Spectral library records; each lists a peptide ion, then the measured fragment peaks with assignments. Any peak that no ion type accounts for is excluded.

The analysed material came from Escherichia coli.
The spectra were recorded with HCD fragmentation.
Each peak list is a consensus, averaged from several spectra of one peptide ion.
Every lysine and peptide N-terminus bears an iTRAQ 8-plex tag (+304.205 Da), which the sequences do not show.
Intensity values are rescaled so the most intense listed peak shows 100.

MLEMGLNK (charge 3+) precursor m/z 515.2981
102.056; 26 "imm(E)"
104.054; 65 "imm(M)"
143.119; 22 "GL-CO internal"
171.114; 9 "GL internal"
189.070; 8 "MG internal"
243.135; 7 "LE internal"
305.211; 38 "cleaved tag"
408.257; 13 "a1"
436.253; 100 "b1"
451.318; 58 "y1"
521.345; 11 "a2"
548.336; 13 "y2-NH3"
549.338; 44 "b2"
565.362; 49 "y2"
650.387; 13 "a3"
678.379; 77 "b3"
781.430; 3 "a4"
809.419; 10 "b4"
866.443; 33 "b5"
Confidence: firm

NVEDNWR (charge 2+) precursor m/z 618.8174
102.056; 12 "imm(E)"
158.094; 18 "y1-NH3"
159.093; 42 "imm(W)"
175.120; 100 "y1"
305.212; 39 "cleaved tag"
344.172; 12 "y2-NH3"
361.199; 10 "y2"
419.256; 49 "b1"
475.245; 73 "y3"
518.326; 15 "b2"
590.270; 14 "y4"
719.314; 11 "y5"
762.396; 17 "b4"
818.384; 17 "y6"
876.444; 16 "b5"
Confidence: firm